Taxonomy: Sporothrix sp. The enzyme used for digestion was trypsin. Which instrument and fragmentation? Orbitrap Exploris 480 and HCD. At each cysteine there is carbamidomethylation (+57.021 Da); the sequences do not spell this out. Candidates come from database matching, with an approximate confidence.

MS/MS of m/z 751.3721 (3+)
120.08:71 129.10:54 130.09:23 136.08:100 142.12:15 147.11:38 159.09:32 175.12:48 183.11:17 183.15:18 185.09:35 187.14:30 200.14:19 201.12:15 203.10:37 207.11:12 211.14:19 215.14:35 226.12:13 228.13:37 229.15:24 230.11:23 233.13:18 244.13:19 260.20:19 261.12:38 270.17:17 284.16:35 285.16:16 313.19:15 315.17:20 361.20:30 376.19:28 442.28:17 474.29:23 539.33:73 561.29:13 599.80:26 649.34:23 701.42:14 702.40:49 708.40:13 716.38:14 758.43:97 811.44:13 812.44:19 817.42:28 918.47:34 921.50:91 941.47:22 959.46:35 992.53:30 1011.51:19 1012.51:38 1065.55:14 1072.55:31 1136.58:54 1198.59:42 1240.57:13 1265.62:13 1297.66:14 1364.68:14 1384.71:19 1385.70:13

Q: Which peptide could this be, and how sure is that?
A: LNTGTDLGNTEGSAYGNLLWR
Est. probability: 0.99
Not ruled out: none

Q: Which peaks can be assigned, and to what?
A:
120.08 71 unassigned
129.10 54 unassigned
130.09 23 unassigned
136.08 100 immonium Y
142.12 15 unassigned
147.11 38 unassigned
159.09 32 immonium W
175.12 48 y(1)
183.11 17 unassigned
183.15 18 unassigned
185.09 35 unassigned
187.14 30 unassigned
200.14 19 a(2)
201.12 15 unassigned
203.10 37 unassigned
207.11 12 unassigned
211.14 19 unassigned
215.14 35 unassigned
226.12 13 unassigned
228.13 37 b(2)
229.15 24 unassigned
230.11 23 unassigned
233.13 18 unassigned
244.13 19 unassigned
260.20 19 unassigned
261.12 38 unassigned
270.17 17 unassigned
284.16 35 unassigned
285.16 16 unassigned
313.19 15 unassigned
315.17 20 unassigned
361.20 30 y(2)
376.19 28 unassigned
442.28 17 unassigned
474.29 23 y(3)
539.33 73 unassigned
561.29 13 unassigned
599.80 26 unassigned
649.34 23 unassigned
701.42 14 y(5)
702.40 49 unassigned
708.40 13 unassigned
716.38 14 unassigned
758.43 97 y(6)
811.44 13 unassigned
812.44 19 unassigned
817.42 28 unassigned
918.47 34 unassigned
921.50 91 y(7)
941.47 22 unassigned
959.46 35 unassigned
992.53 30 y(8)
1011.51 19 unassigned
1012.51 38 unassigned
1065.55 14 unassigned
1072.55 31 unassigned
1136.58 54 y(10)
1198.59 42 unassigned
1240.57 13 unassigned
1265.62 13 y(11)
1297.66 14 unassigned
1364.68 14 unassigned
1384.71 19 unassigned
1385.70 13 unassigned

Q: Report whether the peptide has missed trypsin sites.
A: No, none.

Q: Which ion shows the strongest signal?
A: The signal at m/z 136.08 corresponds to immonium Y, namely the immonium ion of tyrosine.

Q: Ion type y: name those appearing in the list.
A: y1, y2, y3, y5, y6, y7, y8, y10 and y11.